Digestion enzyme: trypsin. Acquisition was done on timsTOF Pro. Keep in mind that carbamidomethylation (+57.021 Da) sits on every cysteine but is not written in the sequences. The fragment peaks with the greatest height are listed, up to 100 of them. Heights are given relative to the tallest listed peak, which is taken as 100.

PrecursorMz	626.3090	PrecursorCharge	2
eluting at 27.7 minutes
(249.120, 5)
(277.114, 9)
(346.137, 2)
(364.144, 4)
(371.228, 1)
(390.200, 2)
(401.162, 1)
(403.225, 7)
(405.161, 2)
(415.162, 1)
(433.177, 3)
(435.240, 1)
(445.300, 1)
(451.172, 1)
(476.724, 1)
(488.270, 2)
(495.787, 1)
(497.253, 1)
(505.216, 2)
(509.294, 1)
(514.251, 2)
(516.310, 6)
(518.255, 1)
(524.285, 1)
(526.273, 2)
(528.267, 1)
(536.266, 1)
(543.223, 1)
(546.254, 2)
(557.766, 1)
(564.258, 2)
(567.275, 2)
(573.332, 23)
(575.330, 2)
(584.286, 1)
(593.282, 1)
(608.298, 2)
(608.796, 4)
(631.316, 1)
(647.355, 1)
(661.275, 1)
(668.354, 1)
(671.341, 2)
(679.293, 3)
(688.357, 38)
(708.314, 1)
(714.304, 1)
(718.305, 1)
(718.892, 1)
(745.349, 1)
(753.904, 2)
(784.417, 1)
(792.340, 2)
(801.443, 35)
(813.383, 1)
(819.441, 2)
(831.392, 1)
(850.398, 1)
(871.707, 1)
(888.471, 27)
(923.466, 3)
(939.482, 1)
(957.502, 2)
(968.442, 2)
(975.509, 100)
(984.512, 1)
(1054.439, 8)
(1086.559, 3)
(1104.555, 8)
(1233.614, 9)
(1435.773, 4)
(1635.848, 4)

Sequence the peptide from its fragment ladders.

The precursor at m/z 626.3090, charge 2+, has a neutral mass of 1250.603 Da.

Beginning at water plus a proton (19.018), read the y ions from the C-terminus:
y? 403.225: +384.207 = a gap that this step does not resolve
y? 516.310: +113.085 = L/I
y? 573.332: +57.022 = G
y? 688.357: +115.025 = D
y? 801.443: +113.086 = L/I
y? 888.471: +87.028 = S
y? 975.509: +87.038 = S
y? 1104.555: +129.046 = E
From: last y ion; to: whole peptide (MH+); difference: 147.06 = F

b ladder, read from the N-terminal end, beginning with a proton (1.007):
b2 277.114: +276.107 = tentatively E + F, order unknown
b3 364.144: +87.030 = S
b4 451.172: +87.028 = S
b5 564.258: +113.086 = L/I
b6 679.293: +115.035 = D

Reading, N- to C-terminus: FESSLDGL[384.207 Da] (unresolved stretches are given as masses). L is written for L/I.

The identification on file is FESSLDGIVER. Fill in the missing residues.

VER accounts for the 384.207 gap (calc. 384.212).
Its calculated mass is 1250.614 Da, and the precursor gives 1250.603.

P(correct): 99%
Identified fragments: {"403.23": "y3", "516.31": "y4", "573.33": "y5", "688.36": "y6", "801.44": "y7", "888.47": "y8", "975.51": "y9", "1104.56": "y10", "277.11": "b2", "364.14": "b3", "451.17": "b4", "564.26": "b5", "679.29": "b6", "671.34": "y6-NH3", "784.42": "y7-NH3", "957.50": "y9-H2O", "1086.56": "y10-H2O", "346.14": "b3-H2O", "433.18": "b4-H2O", "546.25": "b5-H2O", "661.28": "b6-H2O", "718.31": "b7-H2O", "831.39": "b8-H2O", "249.12": "a2", "536.27": "a5"}